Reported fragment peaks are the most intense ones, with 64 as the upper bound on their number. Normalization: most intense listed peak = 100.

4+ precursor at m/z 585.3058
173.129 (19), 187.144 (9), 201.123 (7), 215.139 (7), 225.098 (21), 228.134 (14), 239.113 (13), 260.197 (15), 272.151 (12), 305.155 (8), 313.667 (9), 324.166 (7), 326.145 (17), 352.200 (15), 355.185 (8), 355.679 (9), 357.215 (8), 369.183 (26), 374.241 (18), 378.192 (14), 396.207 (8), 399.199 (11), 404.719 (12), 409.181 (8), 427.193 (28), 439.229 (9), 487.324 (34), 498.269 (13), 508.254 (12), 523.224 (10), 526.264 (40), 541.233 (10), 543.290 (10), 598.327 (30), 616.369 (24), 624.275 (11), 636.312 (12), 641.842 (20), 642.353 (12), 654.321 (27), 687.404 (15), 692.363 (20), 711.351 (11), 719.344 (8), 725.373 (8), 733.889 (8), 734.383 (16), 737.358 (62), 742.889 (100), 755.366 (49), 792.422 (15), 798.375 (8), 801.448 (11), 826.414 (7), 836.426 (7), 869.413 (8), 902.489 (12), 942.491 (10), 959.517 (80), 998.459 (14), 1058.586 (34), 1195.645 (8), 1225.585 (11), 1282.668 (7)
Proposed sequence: ITHSSQTVTTSHVGTNAELNIK 0.99
Elemental formula: C98H164N30O36
Precursor error: +0.7 ppm
Protein: Calponin-homology (CH) domain-containing protein (RvY_05566-1, A0A1D1UVH0)
Protein's organism: Ramazzottius varieornatus
Neutral mass: 2337.194 Da
Marked peaks:
int(TV-CO) 173.129
a2 187.144
int(TV) 201.123
b2 215.139
int(HS) 225.098
int(LN) 228.134
int(TH) 239.113
y2 260.197
int(SHV) 324.166
int(THS) 326.145
b3 352.200
y3-NH3 357.215
b7-H2O++ 369.183
y3 374.241
b7++ 378.192
int(TTSH) 427.193
b4 439.229
y4 487.324
a5 498.269
b5-H2O 508.254
b5 526.264
y11++ 598.327
y5 616.369
b6-H2O 636.312
y12++ 641.842
b6 654.321
y6 687.404
y13++ 692.363
y14-H2O++ 733.889
y14-NH3++ 734.383
b7-H2O 737.358
y14++ 742.889
b7 755.366
y15++ 792.422
y7 801.448
b16++ 826.414
b8-H2O 836.426
y8 902.489
y9-NH3 942.491
y9 959.517
y10 1058.586
y11 1195.645
y12 1282.668

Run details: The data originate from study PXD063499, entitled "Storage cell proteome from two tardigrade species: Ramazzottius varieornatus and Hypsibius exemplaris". The study covers Ramazzottius varieornatus and Hypsibius exemplaris. Experimental condition: material: storage cells; treatment: starved 48 h. The proteins underwent trypsin digestion. Fragmentation: HCD; instrument: Orbitrap Exploris 480.